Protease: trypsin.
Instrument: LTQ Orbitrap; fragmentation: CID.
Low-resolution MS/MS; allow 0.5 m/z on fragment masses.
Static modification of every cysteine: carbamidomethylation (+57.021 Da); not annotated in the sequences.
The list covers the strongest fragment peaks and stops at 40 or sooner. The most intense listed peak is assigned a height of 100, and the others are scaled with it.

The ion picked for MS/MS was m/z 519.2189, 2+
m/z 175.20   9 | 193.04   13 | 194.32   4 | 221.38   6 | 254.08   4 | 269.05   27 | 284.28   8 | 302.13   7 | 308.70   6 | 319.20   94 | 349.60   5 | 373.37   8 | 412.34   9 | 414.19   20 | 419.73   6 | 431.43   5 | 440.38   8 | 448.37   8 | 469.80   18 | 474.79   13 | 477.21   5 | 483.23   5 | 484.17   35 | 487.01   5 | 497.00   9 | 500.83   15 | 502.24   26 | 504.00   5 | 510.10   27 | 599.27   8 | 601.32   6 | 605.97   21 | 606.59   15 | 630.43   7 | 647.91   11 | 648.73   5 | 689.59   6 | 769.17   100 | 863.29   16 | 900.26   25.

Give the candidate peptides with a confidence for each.
HMYGMNER [fairly high]

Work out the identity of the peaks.
y1: 175.20
b2: 269.05
b3-H2O: 414.19
precursor-H2O^2: 510.10
y5: 605.97
y6: 769.17
b7: 863.29
y7: 900.26

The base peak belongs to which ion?
The ion y6 accounts for m/z 769.17: the last 6 residues (YGMNER), charge 1+.